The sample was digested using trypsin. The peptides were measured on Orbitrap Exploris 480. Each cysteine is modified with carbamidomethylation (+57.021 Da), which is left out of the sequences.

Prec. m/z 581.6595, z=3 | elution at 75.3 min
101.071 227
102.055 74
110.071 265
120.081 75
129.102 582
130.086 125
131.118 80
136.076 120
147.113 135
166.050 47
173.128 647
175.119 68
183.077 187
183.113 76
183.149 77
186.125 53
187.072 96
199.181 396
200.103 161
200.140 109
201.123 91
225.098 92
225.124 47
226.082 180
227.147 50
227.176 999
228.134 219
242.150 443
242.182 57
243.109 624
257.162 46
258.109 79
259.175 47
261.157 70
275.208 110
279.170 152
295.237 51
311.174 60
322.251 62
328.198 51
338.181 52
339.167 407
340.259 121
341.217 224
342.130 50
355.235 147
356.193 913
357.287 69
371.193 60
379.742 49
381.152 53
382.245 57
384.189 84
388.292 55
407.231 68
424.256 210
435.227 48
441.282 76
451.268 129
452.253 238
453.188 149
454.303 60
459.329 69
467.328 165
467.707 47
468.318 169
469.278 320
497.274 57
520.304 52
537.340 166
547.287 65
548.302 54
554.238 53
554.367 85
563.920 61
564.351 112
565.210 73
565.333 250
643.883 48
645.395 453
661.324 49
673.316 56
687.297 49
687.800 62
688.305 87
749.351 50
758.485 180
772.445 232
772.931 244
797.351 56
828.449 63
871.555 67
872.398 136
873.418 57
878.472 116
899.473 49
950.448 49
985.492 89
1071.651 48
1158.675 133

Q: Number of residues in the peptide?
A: A total of 17 residues.

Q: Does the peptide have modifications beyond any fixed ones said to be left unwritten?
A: No, nothing to report.

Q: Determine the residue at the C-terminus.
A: Lysine, symbol K.

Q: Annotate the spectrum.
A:
ion	m/z
y1 +K	147.113
y2 +K	275.208
y3 +I	388.292
y4 +A	459.329
y6 +GE	645.395
y7 +I	758.485
y7(2+)	379.742
y8 +L	871.555
y10 +AE	1071.651
y11 +S	1158.675
y12(2+) +K	643.883
y15(2+) +GEA	772.445
b2 +AQ	200.103
b9	872.398
b10 +L	985.492
y1-18	129.102
y1-17	130.086
b2-17	183.077
Imm-Q	101.071
Imm-E	102.055

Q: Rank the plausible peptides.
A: AQGEAKSAELIGEAIKK
Confidence in the match: 99%

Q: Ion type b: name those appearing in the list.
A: b2, b9 and b10.

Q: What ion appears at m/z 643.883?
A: The annotation at m/z 643.883 is y12(2+), which stands for the last 12 residues (KSAELIGEAIKK), charge 2+.

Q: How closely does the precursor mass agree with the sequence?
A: The computed m/z is 581.6597; the error is therefore -0.4 ppm.

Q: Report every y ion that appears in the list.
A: y1, y2, y3, y4, y6, y7, y8, y10, y11, y12 and y15.